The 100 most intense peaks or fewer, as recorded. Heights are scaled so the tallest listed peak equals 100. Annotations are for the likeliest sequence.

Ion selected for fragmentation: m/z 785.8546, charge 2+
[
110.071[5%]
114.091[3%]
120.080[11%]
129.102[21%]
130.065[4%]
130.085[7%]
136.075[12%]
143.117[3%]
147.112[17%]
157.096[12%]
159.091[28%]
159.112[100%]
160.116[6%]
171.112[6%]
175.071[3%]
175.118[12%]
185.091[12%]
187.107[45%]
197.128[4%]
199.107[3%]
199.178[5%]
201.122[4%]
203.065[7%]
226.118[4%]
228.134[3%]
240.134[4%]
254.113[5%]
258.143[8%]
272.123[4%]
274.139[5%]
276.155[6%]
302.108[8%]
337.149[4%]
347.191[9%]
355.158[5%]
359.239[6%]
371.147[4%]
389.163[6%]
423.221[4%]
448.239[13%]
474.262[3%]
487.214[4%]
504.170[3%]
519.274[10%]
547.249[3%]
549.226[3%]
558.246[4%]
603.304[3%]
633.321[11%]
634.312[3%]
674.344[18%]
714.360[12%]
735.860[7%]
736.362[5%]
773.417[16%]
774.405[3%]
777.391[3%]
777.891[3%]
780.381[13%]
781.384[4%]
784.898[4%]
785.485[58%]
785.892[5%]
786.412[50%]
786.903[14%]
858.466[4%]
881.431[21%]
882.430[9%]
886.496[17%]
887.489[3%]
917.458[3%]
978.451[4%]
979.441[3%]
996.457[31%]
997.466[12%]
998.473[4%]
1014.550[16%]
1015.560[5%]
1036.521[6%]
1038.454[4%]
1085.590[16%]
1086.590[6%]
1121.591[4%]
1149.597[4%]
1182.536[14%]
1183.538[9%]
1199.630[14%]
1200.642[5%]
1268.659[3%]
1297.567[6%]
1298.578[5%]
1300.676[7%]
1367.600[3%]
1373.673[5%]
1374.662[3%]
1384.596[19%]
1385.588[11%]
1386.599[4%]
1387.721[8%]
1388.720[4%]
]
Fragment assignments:
ion	m/z
y1 +K	147.112
y2 +E	276.155
y3 +A	347.191
y4 +T	448.239
y5 +A	519.274
y6 +N	633.321
y7 +F	780.381
y8 +T	881.431
y9 +D	996.457
y10 +W	1182.536
y11 +D	1297.567
y12 +S	1384.596
b2 +SV	187.107
b3 +S	274.139
b4 +D	389.163
y1-H2O	129.102
y1-NH3	130.085
y2-H2O	258.143
y9-H2O	978.451
y9-NH3	979.441
a2	159.112
internal SD-CO	175.071
internal SD	203.065
internal SDWD	504.170
F immonium	120.080
W immonium	159.091
a2 isotope	160.116
y7 isotope	781.384
y8 isotope	882.430
y9 isotope	997.466
y9 2nd isotope	998.473
y10 isotope	1183.538
y11 isotope	1298.578
y12 isotope	1385.588
y12 2nd isotope	1386.599
Interpretation: SVSDWDTFNATAEK
ID confidence: confident
Other candidates: none close
Theoretical neutral mass: 1569.6947 Da
Bonds covered: 12 of 13
Neutral mass: 1569.695 Da
Further peaks fit a co-eluting peptide: SPSTNAQLVAEDIAR (2+), giving y1 175.118, b2 185.091, b3 272.123, y3 359.239, y4 474.262, b5 487.214, b6 558.246, y5 603.304, y6 674.344, y7 773.417, y8 886.496, y9 1014.550, y10 1085.590, y11 1199.630, y12 1300.676

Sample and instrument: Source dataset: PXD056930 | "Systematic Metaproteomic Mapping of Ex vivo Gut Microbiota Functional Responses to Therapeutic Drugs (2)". Experimental condition: organism: human gut metagenome; material: feces (ex vivo cultured gut microbiota). Digestion of the proteins employed trypsin. How were the spectra acquired? On Orbitrap Exploris 480, using HCD.